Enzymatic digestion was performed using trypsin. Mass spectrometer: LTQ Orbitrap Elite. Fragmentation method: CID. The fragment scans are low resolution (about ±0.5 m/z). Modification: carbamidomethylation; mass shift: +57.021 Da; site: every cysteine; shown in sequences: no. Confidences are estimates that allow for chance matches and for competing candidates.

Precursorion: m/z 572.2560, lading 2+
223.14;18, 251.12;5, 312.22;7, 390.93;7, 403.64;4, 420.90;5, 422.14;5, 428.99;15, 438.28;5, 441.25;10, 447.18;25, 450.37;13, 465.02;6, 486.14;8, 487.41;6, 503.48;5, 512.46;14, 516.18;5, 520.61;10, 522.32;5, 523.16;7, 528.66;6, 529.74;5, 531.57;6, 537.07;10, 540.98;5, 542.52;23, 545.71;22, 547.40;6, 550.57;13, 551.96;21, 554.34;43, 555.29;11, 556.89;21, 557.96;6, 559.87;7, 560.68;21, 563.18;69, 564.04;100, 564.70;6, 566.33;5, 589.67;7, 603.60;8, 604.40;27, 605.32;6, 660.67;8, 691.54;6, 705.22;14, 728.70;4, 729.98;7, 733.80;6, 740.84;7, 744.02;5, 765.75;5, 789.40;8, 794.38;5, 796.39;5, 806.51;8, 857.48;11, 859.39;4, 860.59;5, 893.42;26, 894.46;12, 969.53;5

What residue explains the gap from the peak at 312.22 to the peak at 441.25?
Between the peaks lies a gap of 129.03, matching glutamate (E), for which the residue mass is 129.04.

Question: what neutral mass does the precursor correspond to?
1142.497 Da, obtained as 2 × (m/z − 1.00728).

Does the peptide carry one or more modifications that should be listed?
No, none to report.

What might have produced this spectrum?
SYSTTYEHR
Probability correct: 99%

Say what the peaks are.
312.22 -> y2; 441.25 -> y3; 604.40 -> y4; 705.22 -> y5; 806.51 -> y6; 893.42 -> y7; 447.18 -> y7^2; 251.12 -> b2; 969.53 -> b8; 789.40 -> y6-NH3; 522.32 -> b5-H2O; 223.14 -> a2; 563.18 -> prec-H2O^2; 605.32 -> y4 isotope; 894.46 -> y7 isotope